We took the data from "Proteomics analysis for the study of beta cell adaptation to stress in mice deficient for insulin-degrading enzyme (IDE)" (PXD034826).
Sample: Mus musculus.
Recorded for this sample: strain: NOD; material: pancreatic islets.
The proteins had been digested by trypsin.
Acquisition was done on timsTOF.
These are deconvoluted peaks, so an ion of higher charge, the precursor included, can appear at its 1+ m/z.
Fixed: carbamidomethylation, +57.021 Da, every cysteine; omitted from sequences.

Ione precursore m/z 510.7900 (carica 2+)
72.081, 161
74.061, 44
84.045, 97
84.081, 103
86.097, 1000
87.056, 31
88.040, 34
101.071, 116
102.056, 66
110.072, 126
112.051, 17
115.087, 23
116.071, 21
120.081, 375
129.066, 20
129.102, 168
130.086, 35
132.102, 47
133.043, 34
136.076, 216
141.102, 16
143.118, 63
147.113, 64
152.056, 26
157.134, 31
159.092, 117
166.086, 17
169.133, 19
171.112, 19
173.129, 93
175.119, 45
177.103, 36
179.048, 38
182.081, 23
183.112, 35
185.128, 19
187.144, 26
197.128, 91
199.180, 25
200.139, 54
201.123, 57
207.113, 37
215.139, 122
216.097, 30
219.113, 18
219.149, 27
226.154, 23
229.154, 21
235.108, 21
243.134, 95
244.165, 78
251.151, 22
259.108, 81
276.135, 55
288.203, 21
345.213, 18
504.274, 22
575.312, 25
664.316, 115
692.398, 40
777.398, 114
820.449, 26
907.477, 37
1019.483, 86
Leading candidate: LSQSLFTPK, probability 0.85
Modified residues: none; Chemical formula: C47H77N11O14; Calculated monoisotopic mass: 1019.5651 Da; Precursor error: +0.3 ppm; Share of listed intensity explained: 50%; Protein match: Dolichyl-diphosphooligosaccharide--protein glycosyltransferase subunit 2 (Rpn2, Q9DBG6); Termini: one end was not made by the enzyme; Stretches of unproven order: L1-S2, S4-F6
What each peak is: 147.113 = y1; 244.165 = y2; 345.213 = y3; 692.398 = y6; 820.449 = y7; 201.123 = b2; 129.102 = y1-H2O; 130.086 = y1-NH3; 226.154 = y2-H2O; 183.112 = b2-H2O; 173.129 = a2; 74.061 = T immonium; 84.045 = Q-NH3 immonium; 84.081 = K-NH3 immonium; 86.097 = L/I immonium; 101.071 = Q immonium; 120.081 = F immonium